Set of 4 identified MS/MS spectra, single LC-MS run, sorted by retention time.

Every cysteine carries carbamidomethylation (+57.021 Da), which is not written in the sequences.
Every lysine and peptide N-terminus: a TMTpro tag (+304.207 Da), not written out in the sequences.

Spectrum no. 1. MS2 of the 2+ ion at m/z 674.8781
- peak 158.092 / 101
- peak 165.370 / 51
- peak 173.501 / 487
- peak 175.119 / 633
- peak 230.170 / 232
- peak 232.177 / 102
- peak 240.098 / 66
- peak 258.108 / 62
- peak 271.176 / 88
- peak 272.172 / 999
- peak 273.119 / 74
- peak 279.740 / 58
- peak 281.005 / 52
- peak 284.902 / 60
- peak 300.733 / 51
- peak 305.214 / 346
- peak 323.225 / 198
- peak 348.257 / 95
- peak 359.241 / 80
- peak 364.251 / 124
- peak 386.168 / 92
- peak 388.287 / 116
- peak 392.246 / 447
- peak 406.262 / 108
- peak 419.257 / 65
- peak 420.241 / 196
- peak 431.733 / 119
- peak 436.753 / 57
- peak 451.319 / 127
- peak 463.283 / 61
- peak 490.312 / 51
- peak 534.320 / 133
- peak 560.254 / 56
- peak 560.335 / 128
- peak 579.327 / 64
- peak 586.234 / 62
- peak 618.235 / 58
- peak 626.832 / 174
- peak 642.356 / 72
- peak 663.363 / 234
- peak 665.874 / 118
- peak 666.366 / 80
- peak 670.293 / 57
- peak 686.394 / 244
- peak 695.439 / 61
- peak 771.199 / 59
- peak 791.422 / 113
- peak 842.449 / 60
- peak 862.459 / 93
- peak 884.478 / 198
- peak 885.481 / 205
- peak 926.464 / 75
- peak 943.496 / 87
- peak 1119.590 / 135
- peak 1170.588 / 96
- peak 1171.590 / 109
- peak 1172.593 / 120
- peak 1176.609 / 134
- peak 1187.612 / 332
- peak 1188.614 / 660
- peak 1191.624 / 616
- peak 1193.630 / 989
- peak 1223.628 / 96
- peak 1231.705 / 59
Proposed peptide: TQEQAQALR
Estimated probability: 0.90
Close rivals: none close
Modifications: only the fixed ones
Backbone bonds with an ion: 7 of 8
What each peak is:
- peak 158.092 / 101 <y1-NH3>
- peak 165.370 / 51 <n/a>
- peak 173.501 / 487 <n/a>
- peak 175.119 / 633 <y1>
- peak 230.170 / 232 <n/a>
- peak 232.177 / 102 <n/a>
- peak 240.098 / 66 <n/a>
- peak 258.108 / 62 <n/a>
- peak 271.176 / 88 <y2-NH3>
- peak 272.172 / 999 <n/a>
- peak 273.119 / 74 <n/a>
- peak 279.740 / 58 <n/a>
- peak 281.005 / 52 <n/a>
- peak 284.902 / 60 <n/a>
- peak 300.733 / 51 <n/a>
- peak 305.214 / 346 <intact tag>
- peak 323.225 / 198 <n/a>
- peak 348.257 / 95 <n/a>
- peak 359.241 / 80 <y3>
- peak 364.251 / 124 <n/a>
- peak 386.168 / 92 <n/a>
- peak 388.287 / 116 <n/a>
- peak 392.246 / 447 <n/a>
- peak 406.262 / 108 <b1>
- peak 419.257 / 65 <n/a>
- peak 420.241 / 196 <n/a>
- peak 431.733 / 119 <n/a>
- peak 436.753 / 57 <n/a>
- peak 451.319 / 127 <n/a>
- peak 463.283 / 61 <n/a>
- peak 490.312 / 51 <n/a>
- peak 534.320 / 133 <b2>
- peak 560.254 / 56 <n/a>
- peak 560.335 / 128 <n/a>
- peak 579.327 / 64 <n/a>
- peak 586.234 / 62 <n/a>
- peak 618.235 / 58 <n/a>
- peak 626.832 / 174 <n/a>
- peak 642.356 / 72 <n/a>
- peak 663.363 / 234 <b3>
- peak 665.874 / 118 <prec-H2O++>
- peak 666.366 / 80 <prec-NH3++>
- peak 670.293 / 57 <n/a>
- peak 686.394 / 244 <y6>
- peak 695.439 / 61 <n/a>
- peak 771.199 / 59 <n/a>
- peak 791.422 / 113 <b4>
- peak 842.449 / 60 <n/a>
- peak 862.459 / 93 <b5>
- peak 884.478 / 198 <n/a>
- peak 885.481 / 205 <n/a>
- peak 926.464 / 75 <y8-NH3>
- peak 943.496 / 87 <y8>
- peak 1119.590 / 135 <n/a>
- peak 1170.588 / 96 <n/a>
- peak 1171.590 / 109 <n/a>
- peak 1172.593 / 120 <n/a>
- peak 1176.609 / 134 <n/a>
- peak 1187.612 / 332 <n/a>
- peak 1188.614 / 660 <n/a>
- peak 1191.624 / 616 <n/a>
- peak 1193.630 / 989 <n/a>
- peak 1223.628 / 96 <n/a>
- peak 1231.705 / 59 <n/a>

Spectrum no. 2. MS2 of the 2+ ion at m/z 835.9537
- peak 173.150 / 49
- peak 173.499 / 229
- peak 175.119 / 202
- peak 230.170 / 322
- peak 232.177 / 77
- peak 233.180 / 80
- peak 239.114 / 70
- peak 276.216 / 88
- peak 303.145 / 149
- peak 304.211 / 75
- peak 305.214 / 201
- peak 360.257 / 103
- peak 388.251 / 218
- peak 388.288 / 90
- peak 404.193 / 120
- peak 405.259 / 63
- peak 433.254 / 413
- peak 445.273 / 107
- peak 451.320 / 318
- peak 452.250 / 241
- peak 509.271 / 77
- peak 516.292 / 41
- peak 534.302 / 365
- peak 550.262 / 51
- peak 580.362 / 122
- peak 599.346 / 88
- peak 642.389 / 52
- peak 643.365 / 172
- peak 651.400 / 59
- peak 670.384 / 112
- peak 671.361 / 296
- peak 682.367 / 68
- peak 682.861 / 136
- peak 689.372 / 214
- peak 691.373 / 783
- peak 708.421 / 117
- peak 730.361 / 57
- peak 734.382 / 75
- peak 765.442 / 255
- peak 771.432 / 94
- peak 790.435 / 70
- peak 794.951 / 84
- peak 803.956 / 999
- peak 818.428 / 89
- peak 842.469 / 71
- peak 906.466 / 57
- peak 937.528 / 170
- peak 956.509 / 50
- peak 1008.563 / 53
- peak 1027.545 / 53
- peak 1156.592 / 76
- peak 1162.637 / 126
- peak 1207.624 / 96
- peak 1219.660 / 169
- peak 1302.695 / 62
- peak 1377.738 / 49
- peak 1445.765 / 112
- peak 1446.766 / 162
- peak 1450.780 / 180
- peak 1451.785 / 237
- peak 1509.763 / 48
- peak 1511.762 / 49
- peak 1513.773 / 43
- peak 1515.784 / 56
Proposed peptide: M[+15.9949]GPGATAGGAEK
Estimated probability: 0.99
Close rivals: none close
Modifications: oxidation on M1
Backbone bonds with an ion: 9 of 11
What each peak is:
- peak 173.150 / 49 <n/a>
- peak 173.499 / 229 <n/a>
- peak 175.119 / 202 <n/a>
- peak 230.170 / 322 <n/a>
- peak 232.177 / 77 <n/a>
- peak 233.180 / 80 <n/a>
- peak 239.114 / 70 <n/a>
- peak 276.216 / 88 <n/a>
- peak 303.145 / 149 <n/a>
- peak 304.211 / 75 <n/a>
- peak 305.214 / 201 <intact tag>
- peak 360.257 / 103 <n/a>
- peak 388.251 / 218 <n/a>
- peak 388.288 / 90 <n/a>
- peak 404.193 / 120 <n/a>
- peak 405.259 / 63 <n/a>
- peak 433.254 / 413 <n/a>
- peak 445.273 / 107 <b2-CH4SO>
- peak 451.320 / 318 <y1>
- peak 452.250 / 241 <b1>
- peak 509.271 / 77 <b2>
- peak 516.292 / 41 <n/a>
- peak 534.302 / 365 <n/a>
- peak 550.262 / 51 <n/a>
- peak 580.362 / 122 <y2>
- peak 599.346 / 88 <b4-CH4SO>
- peak 642.389 / 52 <n/a>
- peak 643.365 / 172 <n/a>
- peak 651.400 / 59 <y3>
- peak 670.384 / 112 <b5-CH4SO>
- peak 671.361 / 296 <n/a>
- peak 682.367 / 68 <n/a>
- peak 682.861 / 136 <n/a>
- peak 689.372 / 214 <n/a>
- peak 691.373 / 783 <n/a>
- peak 708.421 / 117 <y4>
- peak 730.361 / 57 <n/a>
- peak 734.382 / 75 <b5>
- peak 765.442 / 255 <y5>
- peak 771.432 / 94 <b6-CH4SO>
- peak 790.435 / 70 <n/a>
- peak 794.951 / 84 <n/a>
- peak 803.956 / 999 <prec-CH4SO++>
- peak 818.428 / 89 <n/a>
- peak 842.469 / 71 <b7-CH4SO>
- peak 906.466 / 57 <b7>
- peak 937.528 / 170 <y7>
- peak 956.509 / 50 <b9-CH4SO>
- peak 1008.563 / 53 <y8>
- peak 1027.545 / 53 <b10-CH4SO>
- peak 1156.592 / 76 <b11-CH4SO>
- peak 1162.637 / 126 <y10>
- peak 1207.624 / 96 <n/a>
- peak 1219.660 / 169 <y11>
- peak 1302.695 / 62 <n/a>
- peak 1377.738 / 49 <n/a>
- peak 1445.765 / 112 <n/a>
- peak 1446.766 / 162 <n/a>
- peak 1450.780 / 180 <n/a>
- peak 1451.785 / 237 <n/a>
- peak 1509.763 / 48 <n/a>
- peak 1511.762 / 49 <n/a>
- peak 1513.773 / 43 <n/a>
- peak 1515.784 / 56 <n/a>

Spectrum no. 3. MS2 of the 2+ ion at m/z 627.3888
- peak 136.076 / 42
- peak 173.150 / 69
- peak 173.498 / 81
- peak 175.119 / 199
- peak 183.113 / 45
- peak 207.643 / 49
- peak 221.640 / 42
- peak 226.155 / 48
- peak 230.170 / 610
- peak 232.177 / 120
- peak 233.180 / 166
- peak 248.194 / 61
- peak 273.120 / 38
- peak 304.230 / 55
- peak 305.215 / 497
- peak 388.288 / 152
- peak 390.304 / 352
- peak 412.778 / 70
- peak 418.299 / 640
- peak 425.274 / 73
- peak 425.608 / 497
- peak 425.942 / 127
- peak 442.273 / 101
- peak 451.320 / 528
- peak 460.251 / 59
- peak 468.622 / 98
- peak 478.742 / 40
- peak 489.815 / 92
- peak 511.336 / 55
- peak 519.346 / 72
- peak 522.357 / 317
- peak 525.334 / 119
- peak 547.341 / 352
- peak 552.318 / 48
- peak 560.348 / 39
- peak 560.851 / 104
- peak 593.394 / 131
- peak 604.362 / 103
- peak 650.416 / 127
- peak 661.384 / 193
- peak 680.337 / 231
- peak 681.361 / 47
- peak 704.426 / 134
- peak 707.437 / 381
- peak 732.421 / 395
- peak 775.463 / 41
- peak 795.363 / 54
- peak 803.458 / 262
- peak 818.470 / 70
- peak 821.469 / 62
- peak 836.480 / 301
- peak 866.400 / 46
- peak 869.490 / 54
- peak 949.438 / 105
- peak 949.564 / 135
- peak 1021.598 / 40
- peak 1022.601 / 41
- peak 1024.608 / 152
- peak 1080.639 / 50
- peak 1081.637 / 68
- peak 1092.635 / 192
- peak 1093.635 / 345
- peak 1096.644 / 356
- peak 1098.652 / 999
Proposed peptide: LEGGAAK
Estimated probability: 0.90
Close rivals: none close
Modifications: only the fixed ones
Backbone bonds with an ion: 6 of 6
What each peak is:
- peak 136.076 / 42 <n/a>
- peak 173.150 / 69 <n/a>
- peak 173.498 / 81 <n/a>
- peak 175.119 / 199 <n/a>
- peak 183.113 / 45 <n/a>
- peak 207.643 / 49 <n/a>
- peak 221.640 / 42 <n/a>
- peak 226.155 / 48 <n/a>
- peak 230.170 / 610 <n/a>
- peak 232.177 / 120 <n/a>
- peak 233.180 / 166 <n/a>
- peak 248.194 / 61 <n/a>
- peak 273.120 / 38 <n/a>
- peak 304.230 / 55 <n/a>
- peak 305.215 / 497 <intact tag>
- peak 388.288 / 152 <n/a>
- peak 390.304 / 352 <a1>
- peak 412.778 / 70 <n/a>
- peak 418.299 / 640 <b1>
- peak 425.274 / 73 <n/a>
- peak 425.608 / 497 <n/a>
- peak 425.942 / 127 <n/a>
- peak 442.273 / 101 <n/a>
- peak 451.320 / 528 <y1>
- peak 460.251 / 59 <n/a>
- peak 468.622 / 98 <n/a>
- peak 478.742 / 40 <n/a>
- peak 489.815 / 92 <n/a>
- peak 511.336 / 55 <n/a>
- peak 519.346 / 72 <a2>
- peak 522.357 / 317 <y2>
- peak 525.334 / 119 <n/a>
- peak 547.341 / 352 <b2>
- peak 552.318 / 48 <n/a>
- peak 560.348 / 39 <n/a>
- peak 560.851 / 104 <n/a>
- peak 593.394 / 131 <y3>
- peak 604.362 / 103 <b3>
- peak 650.416 / 127 <y4>
- peak 661.384 / 193 <b4>
- peak 680.337 / 231 <n/a>
- peak 681.361 / 47 <n/a>
- peak 704.426 / 134 <a5>
- peak 707.437 / 381 <y5>
- peak 732.421 / 395 <b5>
- peak 775.463 / 41 <a6>
- peak 795.363 / 54 <n/a>
- peak 803.458 / 262 <b6>
- peak 818.470 / 70 <y6-H2O>
- peak 821.469 / 62 <n/a>
- peak 836.480 / 301 <y6>
- peak 866.400 / 46 <n/a>
- peak 869.490 / 54 <n/a>
- peak 949.438 / 105 <n/a>
- peak 949.564 / 135 <n/a>
- peak 1021.598 / 40 <n/a>
- peak 1022.601 / 41 <n/a>
- peak 1024.608 / 152 <n/a>
- peak 1080.639 / 50 <n/a>
- peak 1081.637 / 68 <n/a>
- peak 1092.635 / 192 <n/a>
- peak 1093.635 / 345 <n/a>
- peak 1096.644 / 356 <n/a>
- peak 1098.652 / 999 <n/a>

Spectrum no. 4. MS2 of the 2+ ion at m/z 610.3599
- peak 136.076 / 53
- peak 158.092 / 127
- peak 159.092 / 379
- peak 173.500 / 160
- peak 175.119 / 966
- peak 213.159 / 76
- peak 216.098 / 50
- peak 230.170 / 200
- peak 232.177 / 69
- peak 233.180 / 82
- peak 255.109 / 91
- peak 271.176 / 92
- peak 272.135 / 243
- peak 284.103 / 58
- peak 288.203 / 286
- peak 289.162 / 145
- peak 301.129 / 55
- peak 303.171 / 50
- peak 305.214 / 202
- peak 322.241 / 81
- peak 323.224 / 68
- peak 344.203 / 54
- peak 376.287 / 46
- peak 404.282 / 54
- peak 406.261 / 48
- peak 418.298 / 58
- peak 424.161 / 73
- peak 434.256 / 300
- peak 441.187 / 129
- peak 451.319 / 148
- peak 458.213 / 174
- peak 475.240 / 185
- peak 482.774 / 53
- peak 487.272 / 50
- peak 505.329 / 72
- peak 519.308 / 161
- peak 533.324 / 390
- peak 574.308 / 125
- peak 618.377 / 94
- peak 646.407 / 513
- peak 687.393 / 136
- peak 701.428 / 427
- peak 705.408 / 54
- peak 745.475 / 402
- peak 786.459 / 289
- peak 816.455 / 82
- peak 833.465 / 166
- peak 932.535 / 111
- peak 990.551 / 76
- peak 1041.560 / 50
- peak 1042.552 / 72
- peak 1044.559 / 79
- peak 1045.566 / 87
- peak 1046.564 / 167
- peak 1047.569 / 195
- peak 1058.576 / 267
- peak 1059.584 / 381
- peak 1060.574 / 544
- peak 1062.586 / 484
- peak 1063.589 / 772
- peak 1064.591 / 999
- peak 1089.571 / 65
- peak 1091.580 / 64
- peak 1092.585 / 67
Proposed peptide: EVIVWNR
Estimated probability: 0.90
Close rivals: none close
Modifications: only the fixed ones
Backbone bonds with an ion: 6 of 6
What each peak is:
- peak 136.076 / 53 <n/a>
- peak 158.092 / 127 <y1-NH3>
- peak 159.092 / 379 <imm. W>
- peak 173.500 / 160 <n/a>
- peak 175.119 / 966 <y1>
- peak 213.159 / 76 <n/a>
- peak 216.098 / 50 <n/a>
- peak 230.170 / 200 <n/a>
- peak 232.177 / 69 <n/a>
- peak 233.180 / 82 <n/a>
- peak 255.109 / 91 <n/a>
- peak 271.176 / 92 <n/a>
- peak 272.135 / 243 <y2-NH3>
- peak 284.103 / 58 <n/a>
- peak 288.203 / 286 <n/a>
- peak 289.162 / 145 <y2>
- peak 301.129 / 55 <n/a>
- peak 303.171 / 50 <n/a>
- peak 305.214 / 202 <intact tag>
- peak 322.241 / 81 <n/a>
- peak 323.224 / 68 <n/a>
- peak 344.203 / 54 <y5++>
- peak 376.287 / 46 <n/a>
- peak 404.282 / 54 <n/a>
- peak 406.261 / 48 <a1>
- peak 418.298 / 58 <n/a>
- peak 424.161 / 73 <n/a>
- peak 434.256 / 300 <b1>
- peak 441.187 / 129 <n/a>
- peak 451.319 / 148 <n/a>
- peak 458.213 / 174 <y3-NH3>
- peak 475.240 / 185 <y3>
- peak 482.774 / 53 <n/a>
- peak 487.272 / 50 <n/a>
- peak 505.329 / 72 <a2>
- peak 519.308 / 161 <n/a>
- peak 533.324 / 390 <b2>
- peak 574.308 / 125 <y4>
- peak 618.377 / 94 <n/a>
- peak 646.407 / 513 <b3>
- peak 687.393 / 136 <y5>
- peak 701.428 / 427 <n/a>
- peak 705.408 / 54 <n/a>
- peak 745.475 / 402 <b4>
- peak 786.459 / 289 <y6>
- peak 816.455 / 82 <n/a>
- peak 833.465 / 166 <n/a>
- peak 932.535 / 111 <n/a>
- peak 990.551 / 76 <n/a>
- peak 1041.560 / 50 <n/a>
- peak 1042.552 / 72 <n/a>
- peak 1044.559 / 79 <n/a>
- peak 1045.566 / 87 <n/a>
- peak 1046.564 / 167 <n/a>
- peak 1047.569 / 195 <n/a>
- peak 1058.576 / 267 <n/a>
- peak 1059.584 / 381 <n/a>
- peak 1060.574 / 544 <n/a>
- peak 1062.586 / 484 <n/a>
- peak 1063.589 / 772 <n/a>
- peak 1064.591 / 999 <n/a>
- peak 1089.571 / 65 <n/a>
- peak 1091.580 / 64 <n/a>
- peak 1092.585 / 67 <n/a>

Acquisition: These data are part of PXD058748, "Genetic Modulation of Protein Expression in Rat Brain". Source organism: Rattus norvegicus. The protein sample was treated with trypsin for digestion. Instrument used: Orbitrap Fusion. Fragmentation used: HCD.